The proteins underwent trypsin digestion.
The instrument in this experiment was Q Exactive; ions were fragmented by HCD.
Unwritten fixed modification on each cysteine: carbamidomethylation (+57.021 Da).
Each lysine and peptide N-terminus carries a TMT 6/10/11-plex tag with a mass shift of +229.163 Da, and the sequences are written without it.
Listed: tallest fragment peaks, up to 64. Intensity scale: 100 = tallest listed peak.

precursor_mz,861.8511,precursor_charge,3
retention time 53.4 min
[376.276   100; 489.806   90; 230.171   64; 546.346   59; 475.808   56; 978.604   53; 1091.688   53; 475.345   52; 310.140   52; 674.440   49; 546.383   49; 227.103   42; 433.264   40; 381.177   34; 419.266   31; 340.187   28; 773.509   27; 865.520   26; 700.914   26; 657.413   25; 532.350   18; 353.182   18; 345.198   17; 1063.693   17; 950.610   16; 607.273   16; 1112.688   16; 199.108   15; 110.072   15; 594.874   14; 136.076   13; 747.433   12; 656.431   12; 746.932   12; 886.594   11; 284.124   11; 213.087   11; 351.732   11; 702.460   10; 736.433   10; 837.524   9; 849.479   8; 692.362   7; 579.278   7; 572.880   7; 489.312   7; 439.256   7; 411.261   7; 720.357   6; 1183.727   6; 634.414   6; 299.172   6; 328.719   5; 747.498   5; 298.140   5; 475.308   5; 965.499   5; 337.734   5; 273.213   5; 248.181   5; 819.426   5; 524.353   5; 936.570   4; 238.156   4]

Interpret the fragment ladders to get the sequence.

The uncharged mass of the precursor at m/z 861.8511 (3+) is 2582.531 Da.

Series: y; read from: C-terminus; start: water plus a proton (19.018):
y1 376.276: +357.258 = K(+229.16)
y2 475.345: +99.069 = V
y3 546.383: +71.038 = A
y4 674.440: +128.057 = Q
y5 773.509: +99.069 = V
y6 886.594: +113.085 = L/I
y8 1112.688: +226.094 = maybe E + P; order not shown
y9 1183.727: +71.039 = A
Beyond the last y ion, up to the whole peptide (MH+): 1399.81 = an open gap

b series read N-terminus first; origin at a proton (1.007):
b1 345.198: +344.191 = D with the terminal +229.16
b2 702.460: +357.262 = K(+229.16)
b3 865.520: +163.060 = Y
b4 978.604: +113.084 = L/I
b5 1091.688: +113.084 = L/I

From b 1091.688, y 1183.727 and the neutral mass: 309.13 = an open gap

Result: DKYLL[309.13]A[226.094]LVQAVK, incomplete where a mass is shown. L = Leu or Ile.

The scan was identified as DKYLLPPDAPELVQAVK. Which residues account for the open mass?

309.13 = PPD (calculated 309.132)
226.094 = PE (calculated 226.095)
Total: 2582.529 Da calculated, 2582.531 Da from the precursor.

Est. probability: 99%
Peak annotations:
136.08 imm Y
199.11 int(PE-CO)
213.09 int(PD)
227.10 int(PE)
230.17 intact tag
284.12 int(PDA)
298.14 int(APE)
299.17 int(VQA)
310.14 int(PPD)
340.19 int(PEL)
345.20 b1
351.73 b2++
376.28 y1
381.18 int(PPDA)
433.26 b3++
439.26 int(PELV)
475.35 y2
489.81 b4++
546.35 b5++
546.38 y3
594.87 b6++
607.27 int(PPDAPE)
634.41 int(KYL)
656.43 y4-H2O
657.41 y4-NH3
674.44 y4
700.91 b8++
702.46 b2
736.43 b9++
746.93 y12++
747.43 y12++ 13C
747.50 int(KYLL)
773.51 y5
837.52 a3
849.48 b11++
865.52 b3
886.59 y6
950.61 a4
978.60 b4
1063.69 a5
1091.69 b5
1112.69 y8
1183.73 y9